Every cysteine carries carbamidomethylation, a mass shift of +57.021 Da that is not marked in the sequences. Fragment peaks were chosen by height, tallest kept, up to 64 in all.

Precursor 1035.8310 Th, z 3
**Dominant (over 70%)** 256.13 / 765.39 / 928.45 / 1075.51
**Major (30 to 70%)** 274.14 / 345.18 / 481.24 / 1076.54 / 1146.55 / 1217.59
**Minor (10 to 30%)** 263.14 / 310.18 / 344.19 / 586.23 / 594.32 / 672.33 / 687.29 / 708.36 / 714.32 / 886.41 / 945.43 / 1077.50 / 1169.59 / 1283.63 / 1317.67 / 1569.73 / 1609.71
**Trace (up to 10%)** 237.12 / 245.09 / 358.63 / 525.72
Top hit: SSVAPTEEEFTSFLTYVAAFYGNIGNYK, 0.90
Chemical formula: C144H205N31O46; Mass error: +1.8 ppm; Matched intensity: 76%; Bonds covered: 12 of 27; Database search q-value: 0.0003; Source protein: Dipeptidyl peptidase 3 (dpp3, A7RZW4); Residues: 87-114; Taxon: Nematostella vectensis; Measured neutral mass: 3104.471 Da
Peaks accounted for:
ion	m/z
y(7)	765.39
y(8)	928.45
y(9)	1075.51
b(3)-H2O	256.13
y(4)	481.24
b(3)	274.14
y(11)	1217.59
y(10)	1146.55
b(4)	345.18
y(5)	594.32
y(6)	708.36
int PTEEE	586.23
y(2)	310.18
b(7)	672.33
int YV	263.14

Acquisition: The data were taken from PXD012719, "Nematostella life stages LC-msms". The origin of the sample is Nematostella vectensis. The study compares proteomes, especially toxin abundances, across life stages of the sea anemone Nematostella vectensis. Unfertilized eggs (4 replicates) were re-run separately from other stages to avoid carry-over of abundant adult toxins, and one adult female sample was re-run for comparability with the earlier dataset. Digestion: trypsin. Spectra were acquired by HCD fragmentation; the instrument was Q Exactive.